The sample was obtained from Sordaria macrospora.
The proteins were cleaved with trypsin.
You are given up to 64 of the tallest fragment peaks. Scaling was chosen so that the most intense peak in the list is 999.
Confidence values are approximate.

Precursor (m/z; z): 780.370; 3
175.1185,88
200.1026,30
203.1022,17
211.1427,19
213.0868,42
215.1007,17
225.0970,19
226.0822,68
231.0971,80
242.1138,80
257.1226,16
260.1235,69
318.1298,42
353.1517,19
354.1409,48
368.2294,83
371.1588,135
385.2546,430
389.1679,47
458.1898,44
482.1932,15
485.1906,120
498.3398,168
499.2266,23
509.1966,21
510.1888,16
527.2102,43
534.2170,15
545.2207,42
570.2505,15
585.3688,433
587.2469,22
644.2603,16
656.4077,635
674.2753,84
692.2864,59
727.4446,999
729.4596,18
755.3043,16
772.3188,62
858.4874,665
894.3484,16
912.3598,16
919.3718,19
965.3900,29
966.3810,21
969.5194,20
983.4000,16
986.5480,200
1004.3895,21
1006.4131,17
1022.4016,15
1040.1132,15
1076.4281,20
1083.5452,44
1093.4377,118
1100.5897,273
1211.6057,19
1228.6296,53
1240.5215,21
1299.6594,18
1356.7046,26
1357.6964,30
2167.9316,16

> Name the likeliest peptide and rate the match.
1. SATESSFSDAGAQNQMAASLPIR, probability 99%

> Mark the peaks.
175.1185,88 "y1"
200.1026,30 "int(AQ)"
203.1022,17 "int(TE-CO)"
211.1427,19 "int(LP)"
213.0868,42 "int(TE-H2O)"
215.1007,17 "n/a"
225.0970,19 "n/a"
226.0822,68 "n/a"
231.0971,80 "int(TE)"
242.1138,80 "b3-H2O"
257.1226,16 "int(GAQ)"
260.1235,69 "b3"
318.1298,42 "int(TES)"
353.1517,19 "n/a"
354.1409,48 "n/a"
368.2294,83 "y3-NH3"
371.1588,135 "b4-H2O"
385.2546,430 "y3"
389.1679,47 "b4"
458.1898,44 "b5-H2O"
482.1932,15 "n/a"
485.1906,120 "n/a"
498.3398,168 "y4"
499.2266,23 "n/a"
509.1966,21 "n/a"
510.1888,16 "n/a"
527.2102,43 "n/a"
534.2170,15 "n/a"
545.2207,42 "b6-H2O"
570.2505,15 "n/a"
585.3688,433 "y5"
587.2469,22 "n/a"
644.2603,16 "n/a"
656.4077,635 "y6"
674.2753,84 "n/a"
692.2864,59 "b7-H2O"
727.4446,999 "y7"
729.4596,18 "n/a"
755.3043,16 "n/a"
772.3188,62 "n/a"
858.4874,665 "y8"
894.3484,16 "b9-H2O"
912.3598,16 "b9"
919.3718,19 "n/a"
965.3900,29 "b10-H2O"
966.3810,21 "n/a"
969.5194,20 "y9-NH3"
983.4000,16 "b10"
986.5480,200 "y9"
1004.3895,21 "n/a"
1006.4131,17 "n/a"
1022.4016,15 "b11-H2O"
1040.1132,15 "n/a"
1076.4281,20 "n/a"
1083.5452,44 "y10-NH3"
1093.4377,118 "b12-H2O"
1100.5897,273 "y10"
1211.6057,19 "y11-NH3"
1228.6296,53 "y11"
1240.5215,21 "n/a"
1299.6594,18 "n/a"
1356.7046,26 "y13"
1357.6964,30 "y13 M+1"
2167.9316,16 "n/a"

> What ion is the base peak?
The identity of the m/z 727.4446 peak is y7: the last 7 residues (AASLPIR), charge 1+.

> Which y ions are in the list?
y1, y3, y4, y5, y6, y7, y8, y9, y10, y11 and y13.